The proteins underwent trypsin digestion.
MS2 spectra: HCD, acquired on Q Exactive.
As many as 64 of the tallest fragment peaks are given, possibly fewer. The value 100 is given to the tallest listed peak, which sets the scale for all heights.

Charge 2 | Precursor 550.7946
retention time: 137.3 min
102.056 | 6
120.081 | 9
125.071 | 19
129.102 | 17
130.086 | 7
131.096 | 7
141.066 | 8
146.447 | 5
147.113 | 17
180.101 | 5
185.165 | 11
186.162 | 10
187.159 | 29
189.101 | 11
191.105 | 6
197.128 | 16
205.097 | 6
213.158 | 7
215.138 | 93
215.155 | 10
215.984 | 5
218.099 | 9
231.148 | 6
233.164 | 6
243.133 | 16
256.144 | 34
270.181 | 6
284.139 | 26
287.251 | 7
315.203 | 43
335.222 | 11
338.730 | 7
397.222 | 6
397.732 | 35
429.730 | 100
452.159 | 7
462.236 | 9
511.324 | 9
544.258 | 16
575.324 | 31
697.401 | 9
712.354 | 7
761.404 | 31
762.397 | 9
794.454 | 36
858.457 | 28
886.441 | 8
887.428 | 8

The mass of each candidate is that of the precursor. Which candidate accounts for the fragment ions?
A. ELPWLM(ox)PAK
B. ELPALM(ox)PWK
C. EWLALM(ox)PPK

Answer: A (ELPWLM(ox)PAK). The b and y ion matches total 8 for A, 5 for B and 1 for C.

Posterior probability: 0.99
Fragment assignments: 147.11 y1 | 315.20 y3 | 462.24 y4 | 575.32 y5 | 761.40 y6 | 858.46 y7 | 429.73 y7(2+) | 243.13 b2 | 129.10 y1-18 | 130.09 y1-17 | 511.32 y5-64 | 697.40 y6-64 | 794.45 y7-64 | 397.73 y7-64(2+) | 102.06 a1 | 215.14 a2 | 256.14 internal PW-28 | 284.14 internal PW | 397.22 internal LPW | 544.26 internal PWLM(ox) | 712.35 internal PWLM(ox)PA